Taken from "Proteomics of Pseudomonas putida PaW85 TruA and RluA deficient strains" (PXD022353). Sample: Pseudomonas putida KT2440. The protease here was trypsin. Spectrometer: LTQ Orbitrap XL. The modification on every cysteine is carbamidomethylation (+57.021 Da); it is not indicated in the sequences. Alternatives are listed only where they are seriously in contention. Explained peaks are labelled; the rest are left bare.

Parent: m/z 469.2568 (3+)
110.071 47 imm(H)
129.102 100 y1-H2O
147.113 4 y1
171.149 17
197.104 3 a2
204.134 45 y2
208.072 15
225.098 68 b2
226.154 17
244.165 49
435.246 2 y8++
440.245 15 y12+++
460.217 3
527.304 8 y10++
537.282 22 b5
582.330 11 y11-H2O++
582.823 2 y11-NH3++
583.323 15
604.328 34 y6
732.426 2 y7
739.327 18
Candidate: SHQLAHKATVEGK
Assignment confidence: 99%
Next best: n/a
Modified residues: none | Elemental formula: C60H100N20O19 | Precursor mass error: +0.9 ppm | Bond coverage: 8 of 12 | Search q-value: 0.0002 | From protein: 3-ketoacyl-CoA thiolase (fadA, Q88L01) | Residues: 176-188